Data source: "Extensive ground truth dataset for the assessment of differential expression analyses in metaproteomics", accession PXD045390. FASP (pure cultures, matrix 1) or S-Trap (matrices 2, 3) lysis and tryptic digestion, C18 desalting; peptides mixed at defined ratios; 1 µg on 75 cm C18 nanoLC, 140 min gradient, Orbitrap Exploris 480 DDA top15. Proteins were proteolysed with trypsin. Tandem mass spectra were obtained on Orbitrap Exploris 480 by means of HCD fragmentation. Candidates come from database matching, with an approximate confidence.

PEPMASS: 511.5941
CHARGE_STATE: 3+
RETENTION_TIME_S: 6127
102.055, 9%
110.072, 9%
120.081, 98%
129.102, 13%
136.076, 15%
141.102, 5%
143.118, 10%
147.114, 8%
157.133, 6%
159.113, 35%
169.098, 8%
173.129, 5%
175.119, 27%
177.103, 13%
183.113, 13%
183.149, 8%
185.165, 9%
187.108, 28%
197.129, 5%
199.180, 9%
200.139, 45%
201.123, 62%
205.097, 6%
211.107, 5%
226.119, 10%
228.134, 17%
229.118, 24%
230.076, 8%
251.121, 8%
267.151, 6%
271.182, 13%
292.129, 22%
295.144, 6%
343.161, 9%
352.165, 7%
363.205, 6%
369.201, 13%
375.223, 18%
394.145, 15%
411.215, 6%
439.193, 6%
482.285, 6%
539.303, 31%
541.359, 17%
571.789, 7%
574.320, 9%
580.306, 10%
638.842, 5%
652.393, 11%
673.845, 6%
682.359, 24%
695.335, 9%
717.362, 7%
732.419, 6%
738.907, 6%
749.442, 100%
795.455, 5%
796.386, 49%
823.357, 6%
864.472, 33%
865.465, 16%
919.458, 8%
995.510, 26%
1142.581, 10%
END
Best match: VSGFFMDPLGIH[Carbamidomethyl]R (0.90)
Modifications: carbamidomethylation on H12
Molecular formula: C70H105N19O18S
Monoisotopic mass: 1531.7606 Da
Precursor error: -0.1 ppm
Explained intensity: 53%
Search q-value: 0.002
Neutral mass: 1531.760 Da
Residues the ladder does not order: G3-F4
Interpreted peaks:
* 175.119 = y1
* 369.201 = y2
* 482.285 = y3
* 539.303 = y4
* 652.393 = y5
* 749.442 = y6
* 375.223 = y6²⁺
* 864.472 = y7
* 995.510 = y8
* 1142.581 = y9
* 571.789 = y9²⁺
* 673.845 = y11²⁺
* 717.362 = y12²⁺
* 187.108 = b2
* 732.419 = y6-NH3
* 169.098 = b2-H2O
* 226.119 = b3-H2O
* 159.113 = a2
* 177.103 = int. GF-CO
* 205.097 = int. GF
* 267.151 = int. FF-CO
* 292.129 = int. SGF
* 295.144 = int. FF
* 352.165 = int. GFF
* 394.145 = int. FMD
* 110.072 = Imm-H
* 120.081 = Imm-F